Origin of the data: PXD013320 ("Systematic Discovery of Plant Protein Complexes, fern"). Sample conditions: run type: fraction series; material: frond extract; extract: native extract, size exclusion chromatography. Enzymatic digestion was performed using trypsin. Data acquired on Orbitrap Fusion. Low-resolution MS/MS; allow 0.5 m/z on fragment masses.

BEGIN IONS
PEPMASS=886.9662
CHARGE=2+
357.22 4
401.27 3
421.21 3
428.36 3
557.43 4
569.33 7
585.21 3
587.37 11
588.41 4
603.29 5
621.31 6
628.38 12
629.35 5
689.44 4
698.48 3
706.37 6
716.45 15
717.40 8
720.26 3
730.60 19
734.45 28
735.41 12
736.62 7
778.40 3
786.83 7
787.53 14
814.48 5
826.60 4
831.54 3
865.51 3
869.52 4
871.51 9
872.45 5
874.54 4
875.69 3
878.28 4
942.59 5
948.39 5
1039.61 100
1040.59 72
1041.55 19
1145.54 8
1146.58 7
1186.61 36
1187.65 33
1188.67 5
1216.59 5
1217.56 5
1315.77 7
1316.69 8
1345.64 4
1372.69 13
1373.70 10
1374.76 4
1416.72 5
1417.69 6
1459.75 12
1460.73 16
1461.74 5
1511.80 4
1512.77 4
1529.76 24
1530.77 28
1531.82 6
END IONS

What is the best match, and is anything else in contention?
SLISGEFPAGWAEALPK (confidence 99%)

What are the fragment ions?
1039.61	y10
1040.59	y10 M+1
1186.61	y11
1187.65	y11 M+1
734.45	b7
1530.77	b15 M+1
1529.76	b15
730.60	y14++
716.45	b7-H2O
1372.69	y13
735.41	b7 M+1
1459.75	y14
628.38	y6
587.37	b6
1373.70	y13 M+1
871.51	y8
717.40	b7-H2O M+1
1145.54	b11
569.33	b6-H2O
1315.77	y12
706.37	a7
872.45	y8 M+1
1216.59	b12
1416.72	b14
1217.56	b12 M+1
942.59	y9
629.35	y6 M+1
814.48	y7
1512.77	b15-NH3
588.41	b6 M+1
557.43	y5
1511.80	b15-H2O
1345.64	b13
357.22	y3
874.54	a9
428.36	y4
401.27	b4
831.54	b8